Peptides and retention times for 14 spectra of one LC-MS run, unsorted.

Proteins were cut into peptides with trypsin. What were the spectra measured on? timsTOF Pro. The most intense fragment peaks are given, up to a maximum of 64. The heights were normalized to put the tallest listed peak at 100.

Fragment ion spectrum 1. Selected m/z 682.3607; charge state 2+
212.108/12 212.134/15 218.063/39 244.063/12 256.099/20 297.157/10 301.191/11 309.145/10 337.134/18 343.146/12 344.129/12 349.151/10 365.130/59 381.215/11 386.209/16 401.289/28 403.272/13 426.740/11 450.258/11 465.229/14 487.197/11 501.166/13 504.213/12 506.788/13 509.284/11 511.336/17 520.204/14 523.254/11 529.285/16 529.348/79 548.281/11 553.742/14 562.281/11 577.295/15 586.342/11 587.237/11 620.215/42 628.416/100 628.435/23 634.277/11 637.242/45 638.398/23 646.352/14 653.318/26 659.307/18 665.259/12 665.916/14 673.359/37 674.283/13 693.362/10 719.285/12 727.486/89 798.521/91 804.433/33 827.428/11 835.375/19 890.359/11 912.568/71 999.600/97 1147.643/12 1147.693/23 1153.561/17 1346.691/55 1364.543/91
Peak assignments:
  401.289 y3 +ILR
  529.348 y4 +Q
  628.416 y5 +V
  727.486 y6 +V
  798.521 y7 +A
  912.568 y8 +N
  999.600 y9 +S
  218.063 b2 +C[+57.0215]G
  365.130 b3 +F
  637.242 b6 +SNA
  835.375 b8 +VV
  511.336 y4-H2O
  620.215 b6-NH3
  719.285 b7-NH3
  337.134 a3
  673.359 parent-H2O 2+
  349.151 FSN internal
Putative peptide: C[+57.0215]GFSNAVVQILR, 99%
Retention time: 26.9 min

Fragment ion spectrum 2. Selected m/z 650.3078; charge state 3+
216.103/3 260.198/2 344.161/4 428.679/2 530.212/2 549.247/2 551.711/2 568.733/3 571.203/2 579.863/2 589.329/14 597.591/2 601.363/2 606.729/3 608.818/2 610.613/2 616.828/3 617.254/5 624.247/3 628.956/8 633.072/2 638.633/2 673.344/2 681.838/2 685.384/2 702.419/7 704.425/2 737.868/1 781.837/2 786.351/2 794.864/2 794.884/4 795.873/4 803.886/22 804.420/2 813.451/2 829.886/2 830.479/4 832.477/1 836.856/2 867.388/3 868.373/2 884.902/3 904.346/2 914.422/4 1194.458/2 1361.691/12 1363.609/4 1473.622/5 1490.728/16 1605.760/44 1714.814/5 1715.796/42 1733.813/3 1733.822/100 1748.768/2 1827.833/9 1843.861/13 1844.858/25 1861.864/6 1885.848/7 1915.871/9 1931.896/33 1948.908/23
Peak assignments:
  260.198 y2 +LK
  589.329 y5 +SNQ
  702.419 y6 +L
  830.479 y7 +Q
  616.828 y10 2+ +RMD
  1361.691 y11 +E
  1490.728 y12 +E
  1605.760 y13 +D
  1733.813 y14 +Q
  1861.864 y15 +Q
  344.161 b3 +SQQ
  624.247 b10 2+
  685.384 y6-NH3
  813.451 y7-NH3
  794.864 y13-NH3 2+
  1715.796 y14-H2O
  1843.861 y15-H2O
  1844.858 y15-NH3
  571.203 b5-NH3
  428.679 b7-NH3 2+
  551.711 b9-NH3 2+
  836.856 b14-NH3 2+
  1948.908 parent
Putative peptide: SQQDEERMDQLSNQLK, 99%
Retention time: 16.4 min

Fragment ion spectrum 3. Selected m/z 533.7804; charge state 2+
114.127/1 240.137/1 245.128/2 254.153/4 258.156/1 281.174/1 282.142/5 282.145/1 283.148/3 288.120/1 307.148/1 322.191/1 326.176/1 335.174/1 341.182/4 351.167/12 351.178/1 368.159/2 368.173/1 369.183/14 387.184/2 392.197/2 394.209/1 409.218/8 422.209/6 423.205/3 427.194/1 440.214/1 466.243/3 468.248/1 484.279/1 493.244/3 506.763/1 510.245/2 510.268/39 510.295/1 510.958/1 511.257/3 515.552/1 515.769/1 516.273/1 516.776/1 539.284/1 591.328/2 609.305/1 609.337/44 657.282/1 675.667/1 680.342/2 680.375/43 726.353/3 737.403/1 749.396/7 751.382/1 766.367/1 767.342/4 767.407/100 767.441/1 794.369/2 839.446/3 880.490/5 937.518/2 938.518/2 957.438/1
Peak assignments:
  409.218 y3 +FSR
  510.268 y4 +T
  609.337 y5 +V
  680.375 y6 +A
  767.407 y7 +S
  880.490 y8 +I
  937.518 y9 +G
  387.184 b4
  245.128 y2-NH3
  392.197 y3-NH3
  493.244 y4-NH3
  591.328 y5-H2O
  749.396 y7-H2O
  282.145 b3-H2O
  440.214 b5-H2O
  539.284 b6-H2O
  938.518 y9 isotope
Putative peptide: EGISAVTFSR, 99%
Retention time: 18.4 min

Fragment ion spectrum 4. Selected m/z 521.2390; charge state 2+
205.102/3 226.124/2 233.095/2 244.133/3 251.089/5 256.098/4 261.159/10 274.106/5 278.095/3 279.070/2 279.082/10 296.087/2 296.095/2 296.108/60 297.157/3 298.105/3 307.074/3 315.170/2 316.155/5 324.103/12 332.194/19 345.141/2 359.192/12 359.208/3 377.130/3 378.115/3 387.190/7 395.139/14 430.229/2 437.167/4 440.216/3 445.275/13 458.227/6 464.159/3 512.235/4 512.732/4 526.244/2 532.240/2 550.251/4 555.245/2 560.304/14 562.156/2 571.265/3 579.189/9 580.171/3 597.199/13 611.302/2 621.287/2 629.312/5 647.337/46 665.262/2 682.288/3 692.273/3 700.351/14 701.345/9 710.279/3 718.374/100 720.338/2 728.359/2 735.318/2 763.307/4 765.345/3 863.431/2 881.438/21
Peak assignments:
  261.159 y2 +NK
  332.194 y3 +A
  445.275 y4 +I
  560.304 y5 +D
  647.337 y6 +S
  718.374 y7 +A
  881.438 y8 +Y
  324.103 b2 +C[+57.0215]Y
  395.139 b3 +A
  597.199 b5 +SD
  710.279 b6 +I
  315.170 y3-NH3
  701.345 y7-NH3
  863.431 y8-H2O
  377.130 b3-H2O
  464.159 b4-H2O
  579.189 b5-H2O
  692.273 b6-H2O
  763.307 b7-H2O
  296.108 a2
  682.288 a6
  512.235 parent-H2O 2+
  274.106 ASD internal
  387.190 ASDI internal
  437.167 YASD internal
Putative peptide: C[+57.0215]YASDIANK, 99%
Retention time: 9.6 min

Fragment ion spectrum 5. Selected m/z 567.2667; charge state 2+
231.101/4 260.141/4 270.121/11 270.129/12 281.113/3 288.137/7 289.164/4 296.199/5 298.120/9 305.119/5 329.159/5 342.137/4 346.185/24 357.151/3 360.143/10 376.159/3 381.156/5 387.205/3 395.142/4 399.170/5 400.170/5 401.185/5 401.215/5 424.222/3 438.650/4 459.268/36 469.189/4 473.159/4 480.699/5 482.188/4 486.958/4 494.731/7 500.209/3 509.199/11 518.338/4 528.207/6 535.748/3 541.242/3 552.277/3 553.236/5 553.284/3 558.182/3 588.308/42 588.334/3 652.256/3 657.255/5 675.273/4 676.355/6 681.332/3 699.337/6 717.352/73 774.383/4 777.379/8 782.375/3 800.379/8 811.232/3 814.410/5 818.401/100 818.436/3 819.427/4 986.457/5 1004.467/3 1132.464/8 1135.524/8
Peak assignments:
  289.164 y2 +NR
  346.185 y3 +G
  459.268 y4 +I
  588.308 y5 +E
  717.352 y6 +E
  818.401 y7 +T
  1004.467 y8 +W
  675.273 b5
  329.159 y3-NH3
  699.337 y6-H2O
  800.379 y7-H2O
  401.185 y7-NH3 2+
  986.457 y8-H2O
  298.120 b2-H2O
  399.170 b3-H2O
  528.207 b4-H2O
  657.255 b5-H2O
  288.137 a2
  360.143 TEE internal
Putative peptide: EWTEEIGNR, 99%
Retention time: 15.8 min

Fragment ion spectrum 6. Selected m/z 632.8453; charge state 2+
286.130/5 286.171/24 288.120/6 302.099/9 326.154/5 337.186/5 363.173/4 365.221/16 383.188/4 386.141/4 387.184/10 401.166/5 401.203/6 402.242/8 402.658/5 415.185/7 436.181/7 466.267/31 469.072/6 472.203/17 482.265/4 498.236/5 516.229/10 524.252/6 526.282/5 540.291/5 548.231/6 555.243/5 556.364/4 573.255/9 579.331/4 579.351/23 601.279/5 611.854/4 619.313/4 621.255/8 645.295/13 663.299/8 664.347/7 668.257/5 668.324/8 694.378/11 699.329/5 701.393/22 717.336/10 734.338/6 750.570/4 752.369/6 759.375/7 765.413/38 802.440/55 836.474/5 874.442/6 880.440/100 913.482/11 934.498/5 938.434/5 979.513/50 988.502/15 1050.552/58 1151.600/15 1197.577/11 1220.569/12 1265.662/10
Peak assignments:
  365.221 y3 +FAK
  466.267 y4 +T
  579.351 y5 +I
  694.378 y6 +D
  765.413 y7 +A
  880.440 y8 +D
  979.513 y9 +V
  1050.552 y10 +A
  1151.600 y11 +T
  286.171 b3 +ITA
  482.265 b5-H2O
  668.324 b7-H2O
  302.099 DAD internal
  401.166 VDAD internal
  401.203 ADIT internal
  415.185 DADI internal
Putative peptide: ITAVDADITFAK, 99%
Retention time: 22.6 min

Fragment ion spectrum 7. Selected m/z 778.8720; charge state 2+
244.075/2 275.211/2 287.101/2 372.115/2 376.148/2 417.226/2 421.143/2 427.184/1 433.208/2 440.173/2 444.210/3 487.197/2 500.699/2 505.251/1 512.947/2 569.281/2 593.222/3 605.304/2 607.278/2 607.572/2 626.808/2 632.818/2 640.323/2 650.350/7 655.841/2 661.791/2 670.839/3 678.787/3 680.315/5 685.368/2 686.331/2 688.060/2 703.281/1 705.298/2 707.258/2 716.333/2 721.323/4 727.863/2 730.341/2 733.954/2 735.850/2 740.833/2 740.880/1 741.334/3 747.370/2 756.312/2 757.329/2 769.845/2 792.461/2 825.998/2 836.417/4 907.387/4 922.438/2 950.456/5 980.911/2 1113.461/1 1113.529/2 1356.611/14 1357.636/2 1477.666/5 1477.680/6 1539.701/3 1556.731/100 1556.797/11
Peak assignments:
  275.211 y2 +KK
  650.350 y5 +PYD
  836.417 y7 +AD
  950.456 y8 +N
  1113.529 y9 +Y
  1356.611 y11 +NE
  444.210 b4
  607.278 b5 +Y
  721.323 b6 +N
  907.387 b8 +AD
  747.370 y6-H2O
  427.184 b4-NH3
  1556.731 parent
Putative peptide: SINEYNADPYDKK, 99%
Retention time: 11.9 min

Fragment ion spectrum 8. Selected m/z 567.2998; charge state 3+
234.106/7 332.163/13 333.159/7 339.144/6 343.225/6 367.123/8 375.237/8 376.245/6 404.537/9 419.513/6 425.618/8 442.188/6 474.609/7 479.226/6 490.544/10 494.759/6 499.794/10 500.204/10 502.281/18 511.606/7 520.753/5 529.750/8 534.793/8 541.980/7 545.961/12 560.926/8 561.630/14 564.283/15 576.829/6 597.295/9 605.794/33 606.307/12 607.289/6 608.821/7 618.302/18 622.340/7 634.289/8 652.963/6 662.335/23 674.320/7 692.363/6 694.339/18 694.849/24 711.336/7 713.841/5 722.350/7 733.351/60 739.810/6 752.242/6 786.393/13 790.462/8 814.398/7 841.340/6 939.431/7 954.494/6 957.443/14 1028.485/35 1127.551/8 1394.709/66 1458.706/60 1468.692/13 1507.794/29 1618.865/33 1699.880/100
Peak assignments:
  375.237 y3 +TVR
  733.351 y6 +NED
  957.443 y8 +SH
  479.226 y8 2+
  1028.485 y9 +A
  1127.551 y10 +V
  564.283 y10 2+
  694.339 y12 2+ +IM[+15.9949]
  1458.706 y13 +A
  786.393 y14 2+ +I
  939.431 y8-H2O
  662.335 y12-CH4SO 2+
  1394.709 y13-CH4SO
  1507.794 y14-CH4SO
  561.630 parent-NH3 3+
  1699.880 parent
  332.163 AIM[+15.9949] internal
  339.144 SHN internal
Putative peptide: KIAIM[+15.9949]VASHNEDTVR, 99%
Retention time: 10.8 min

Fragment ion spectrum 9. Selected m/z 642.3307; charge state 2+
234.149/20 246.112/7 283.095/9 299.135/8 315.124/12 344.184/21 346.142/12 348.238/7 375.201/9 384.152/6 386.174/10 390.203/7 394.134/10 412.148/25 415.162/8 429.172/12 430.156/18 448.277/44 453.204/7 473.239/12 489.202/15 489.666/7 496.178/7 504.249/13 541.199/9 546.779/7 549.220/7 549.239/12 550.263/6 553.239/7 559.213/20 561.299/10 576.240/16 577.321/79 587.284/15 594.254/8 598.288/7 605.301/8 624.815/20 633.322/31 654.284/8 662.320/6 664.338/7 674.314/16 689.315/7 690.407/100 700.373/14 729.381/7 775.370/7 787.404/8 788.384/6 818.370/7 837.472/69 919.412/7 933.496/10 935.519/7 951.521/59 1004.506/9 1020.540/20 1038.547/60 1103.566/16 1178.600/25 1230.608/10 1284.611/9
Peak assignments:
  234.149 y2 +SK
  448.277 y4 +TI
  577.321 y5 +E
  690.407 y6 +L
  837.472 y7 +F
  951.521 y8 +N
  1038.547 y9 +S
  246.112 b3 +SGT
  594.254 b6 +SNF
  933.496 y8-H2O
  1020.540 y9-H2O
  561.299 y10-H2O 2+
  1178.600 y11-H2O
  429.172 b5-H2O
  430.156 b5-NH3
  576.240 b6-H2O
  818.370 b8-H2O
  919.412 b9-H2O
  633.322 parent-H2O 2+
  344.184 LET internal
  375.201 NFL internal
  390.203 FLE internal
  504.249 NFLE internal
Putative peptide: SGTSNFLETISK, 99%
Retention time: 22.4 min

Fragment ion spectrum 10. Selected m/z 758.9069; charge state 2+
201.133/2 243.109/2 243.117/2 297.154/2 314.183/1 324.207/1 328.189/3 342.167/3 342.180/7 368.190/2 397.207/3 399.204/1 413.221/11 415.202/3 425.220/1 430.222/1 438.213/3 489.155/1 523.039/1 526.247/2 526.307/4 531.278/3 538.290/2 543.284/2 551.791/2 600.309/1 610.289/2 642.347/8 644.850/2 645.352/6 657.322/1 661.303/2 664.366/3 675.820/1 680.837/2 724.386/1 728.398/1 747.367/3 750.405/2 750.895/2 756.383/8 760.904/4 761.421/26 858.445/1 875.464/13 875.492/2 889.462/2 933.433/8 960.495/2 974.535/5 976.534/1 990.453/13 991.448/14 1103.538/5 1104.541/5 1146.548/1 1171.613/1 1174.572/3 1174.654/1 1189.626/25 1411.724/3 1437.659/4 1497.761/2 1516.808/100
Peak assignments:
  664.366 y5
  761.421 y6 +P
  875.464 y7 +N
  974.535 y8 +V
  551.791 y9 2+ +Q
  1189.626 y10 +S
  644.850 y11 2+ +V
  328.189 b3 +DLV
  543.284 b5 +SQ
  642.347 b6 +V
  756.383 b7 +N
  858.445 y7-NH3
  1171.613 y10-H2O
  397.207 b4-H2O
  526.247 b5-NH3
  531.278 b10-NH3 2+
  728.398 a7
  1516.808 parent
Putative peptide: DLVSQVNPPKYEK, 99%
Probably mixed in: GANVAIGGETDLQDR, charge 2, m/z 758.38; its peaks: b3 243.109, b4 342.180, y6 747.367, y8 933.433, y9 990.453, y10 1103.538, y11 1174.572
Retention time: 16.5 min

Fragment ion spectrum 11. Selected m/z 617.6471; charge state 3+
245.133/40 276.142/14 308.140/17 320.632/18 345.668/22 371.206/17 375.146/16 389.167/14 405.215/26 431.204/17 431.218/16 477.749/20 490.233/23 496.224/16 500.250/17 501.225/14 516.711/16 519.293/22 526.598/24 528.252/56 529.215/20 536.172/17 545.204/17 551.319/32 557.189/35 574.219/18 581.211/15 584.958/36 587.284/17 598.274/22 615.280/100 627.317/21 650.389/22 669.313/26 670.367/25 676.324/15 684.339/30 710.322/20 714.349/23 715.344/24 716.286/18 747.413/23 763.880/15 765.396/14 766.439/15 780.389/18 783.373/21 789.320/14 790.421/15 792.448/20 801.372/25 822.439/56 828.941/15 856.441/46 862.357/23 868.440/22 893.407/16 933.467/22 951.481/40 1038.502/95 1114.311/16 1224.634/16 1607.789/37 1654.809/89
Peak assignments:
  551.319 y4
  650.389 y5 +V
  822.439 y7 +GD
  951.481 y8 +E
  1654.809 y15
  627.317 b6
  714.349 b7 +S
  405.215 y3-H2O
  747.413 y6-H2O
  933.467 y8-H2O
  389.167 DSVS internal
  615.280 PPFADS internal
Putative peptide: VPPFADSVSEGDVKFEK, 99%
Retention time: 21.5 min

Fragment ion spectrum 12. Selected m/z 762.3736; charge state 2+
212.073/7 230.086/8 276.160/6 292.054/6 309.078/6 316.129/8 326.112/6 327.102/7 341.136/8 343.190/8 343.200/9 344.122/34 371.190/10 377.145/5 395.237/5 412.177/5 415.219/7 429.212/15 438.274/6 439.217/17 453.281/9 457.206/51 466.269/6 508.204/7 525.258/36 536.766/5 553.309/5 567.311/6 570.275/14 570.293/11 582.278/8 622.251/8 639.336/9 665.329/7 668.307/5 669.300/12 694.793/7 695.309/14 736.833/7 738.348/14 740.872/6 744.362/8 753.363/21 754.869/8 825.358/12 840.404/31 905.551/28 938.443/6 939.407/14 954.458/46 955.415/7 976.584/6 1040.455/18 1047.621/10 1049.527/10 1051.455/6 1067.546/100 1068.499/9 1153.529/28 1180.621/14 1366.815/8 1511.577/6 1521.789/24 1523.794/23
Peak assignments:
  276.160 y2 +EK
  439.217 y3 +Y
  639.336 y5 +SI
  753.363 y6 +N
  840.404 y7 +S
  954.458 y8 +N
  1067.546 y9 +L
  1180.621 y10 +I
  344.122 b3 +DNN
  457.206 b4 +I
  570.293 b5 +L
  1049.527 y9-H2O
  525.258 y9-H2O 2+
  326.112 b3-H2O
  955.415 b9-NH3
  1068.499 b10-NH3
  316.129 a3
  429.212 a4
Putative peptide: DNNILNSNSIYEK, 99%
Retention time: 20.6 min

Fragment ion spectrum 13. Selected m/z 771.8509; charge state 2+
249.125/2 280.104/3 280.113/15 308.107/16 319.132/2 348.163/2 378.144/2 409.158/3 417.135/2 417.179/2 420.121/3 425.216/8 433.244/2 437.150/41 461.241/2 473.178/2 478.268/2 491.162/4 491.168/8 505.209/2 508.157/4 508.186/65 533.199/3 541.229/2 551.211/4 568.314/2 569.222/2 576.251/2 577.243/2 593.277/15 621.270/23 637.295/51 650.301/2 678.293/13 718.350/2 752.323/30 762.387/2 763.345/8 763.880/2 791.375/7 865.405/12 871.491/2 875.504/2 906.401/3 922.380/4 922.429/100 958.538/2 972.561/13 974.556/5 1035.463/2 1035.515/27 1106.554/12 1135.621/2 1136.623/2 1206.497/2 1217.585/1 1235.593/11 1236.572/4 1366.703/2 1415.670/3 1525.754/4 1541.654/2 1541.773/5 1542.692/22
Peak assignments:
  425.216 y3 +SYR
  637.295 y5 +PD
  752.323 y6 +D
  865.405 y7 +L
  922.429 y8 +G
  1035.515 y9 +I
  1106.554 y10 +A
  1235.593 y11 +E
  308.107 b2 +C[+57.0215]F
  437.150 b3 +E
  508.186 b4 +A
  621.270 b5 +I
  678.293 b6 +G
  791.375 b7 +L
  906.401 b8 +D
  1217.585 y11-H2O
  280.113 a2
  409.158 a3
  593.277 a5
  650.301 a6
  763.345 parent-NH3 2+
  1542.692 parent
  461.241 FEAI internal
Putative peptide: C[+57.0215]FEAIGLDPDSYR, 99%
Retention time: 25.3 min

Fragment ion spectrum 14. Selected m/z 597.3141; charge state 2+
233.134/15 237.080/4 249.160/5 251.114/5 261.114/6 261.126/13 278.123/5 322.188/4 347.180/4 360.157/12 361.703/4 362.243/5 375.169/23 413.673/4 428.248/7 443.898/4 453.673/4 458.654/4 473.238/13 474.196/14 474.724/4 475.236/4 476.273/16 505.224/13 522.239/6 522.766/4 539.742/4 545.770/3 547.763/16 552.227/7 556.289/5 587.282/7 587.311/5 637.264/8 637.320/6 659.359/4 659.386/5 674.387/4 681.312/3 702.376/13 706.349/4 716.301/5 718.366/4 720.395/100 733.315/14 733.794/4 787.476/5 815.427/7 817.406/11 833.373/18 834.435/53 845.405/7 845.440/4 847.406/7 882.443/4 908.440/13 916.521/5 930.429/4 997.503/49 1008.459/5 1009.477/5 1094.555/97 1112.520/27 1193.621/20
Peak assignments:
  476.273 y4
  720.395 y6 +PF
  834.435 y7 +N
  997.503 y8 +Y
  1094.555 y9 +P
  817.406 y7-NH3
  1193.621 parent
  261.126 PY internal
  360.157 PFD internal
  375.169 PYN internal
  473.238 PFDL internal
  522.239 YNPF internal
Putative peptide: VPYNPFDLTK, 99%
Retention time: 25.4 min